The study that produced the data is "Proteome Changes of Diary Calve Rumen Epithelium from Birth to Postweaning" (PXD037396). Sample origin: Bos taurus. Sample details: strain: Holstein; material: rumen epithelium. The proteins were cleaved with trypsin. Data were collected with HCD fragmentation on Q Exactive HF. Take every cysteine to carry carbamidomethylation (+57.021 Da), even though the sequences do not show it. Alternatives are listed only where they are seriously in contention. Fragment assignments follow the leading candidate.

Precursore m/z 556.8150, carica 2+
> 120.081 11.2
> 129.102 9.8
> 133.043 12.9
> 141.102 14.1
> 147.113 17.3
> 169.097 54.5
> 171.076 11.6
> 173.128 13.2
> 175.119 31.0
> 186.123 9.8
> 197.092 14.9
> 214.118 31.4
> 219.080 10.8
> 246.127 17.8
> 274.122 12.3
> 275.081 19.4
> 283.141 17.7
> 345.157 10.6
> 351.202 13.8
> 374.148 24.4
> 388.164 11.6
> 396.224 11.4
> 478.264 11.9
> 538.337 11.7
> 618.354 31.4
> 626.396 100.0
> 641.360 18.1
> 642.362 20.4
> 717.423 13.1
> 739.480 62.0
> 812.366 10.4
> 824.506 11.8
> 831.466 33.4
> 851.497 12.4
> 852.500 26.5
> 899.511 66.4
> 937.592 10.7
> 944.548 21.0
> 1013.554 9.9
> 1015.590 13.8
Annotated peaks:
175.119  y1 +R
626.396  y6
739.480  y7 +L
899.511  y8 +C
1013.554  y9 +N
214.118  b2 +VN
374.148  b3 +C
538.337  y5-NH3
197.092  b2-NH3
186.123  a2
141.102  internal-AP-CO
169.097  internal-AP
246.127  internal-CL-CO
274.122  internal-CL
275.081  internal-NC
345.157  internal-CLA
388.164  internal-NCL
133.043  imm. C(cam)
Likeliest peptide: VNCLAPGLIR
Confidence: secure
PTMs: only the fixed ones; Calculated mass: 1111.6172 Da; Mass error: -1.6 ppm; Intensity explained: 59%; Source protein: Dehydrogenase/reductase SDR family member 4 (DHRS4, Q8SPU8); Residues: 208-217; Residues the ladder does not order: A5-I9